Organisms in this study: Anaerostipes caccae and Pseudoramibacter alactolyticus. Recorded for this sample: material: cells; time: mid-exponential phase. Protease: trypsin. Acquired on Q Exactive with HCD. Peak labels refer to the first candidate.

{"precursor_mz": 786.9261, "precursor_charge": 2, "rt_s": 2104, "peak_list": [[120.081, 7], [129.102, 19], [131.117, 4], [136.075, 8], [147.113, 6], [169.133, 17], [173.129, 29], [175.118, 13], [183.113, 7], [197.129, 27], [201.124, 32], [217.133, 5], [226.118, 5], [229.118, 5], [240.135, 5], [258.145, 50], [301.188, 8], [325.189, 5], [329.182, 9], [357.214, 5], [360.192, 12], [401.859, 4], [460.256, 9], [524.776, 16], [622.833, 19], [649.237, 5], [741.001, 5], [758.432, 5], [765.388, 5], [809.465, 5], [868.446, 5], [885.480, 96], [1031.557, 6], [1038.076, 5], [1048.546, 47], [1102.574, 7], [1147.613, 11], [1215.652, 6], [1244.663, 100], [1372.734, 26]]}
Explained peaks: 175.118 y(1); 460.256 y(4); 885.480 y(8); 1048.546 y(9); 524.776 y(9)^2; 1147.613 y(10); 1244.663 y(11); 622.833 y(11)^2; 1372.734 y(13); 201.124 b(2); 258.145 b(3); 329.182 b(4); 183.113 b(2)-18; 240.135 b(3)-18; 868.446 b(9)-18; 173.129 a(2); 301.188 a(4); 169.133 PV-28 internal; 197.129 PV internal; 226.118 GAP internal; 229.118 ID internal; 325.189 VGAP internal; 360.192 PVY internal; 136.075 imm(Y)
What it could be:
1. TVGAPVYPTNIGIDR [near certain, 99%]
Mods: none | Elemental formula: C70H113N19O22 | Theoretical neutral mass: 1571.8308 Da | Precursor mass error: +4.4 ppm | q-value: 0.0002 | Species: Anaerostipes caccae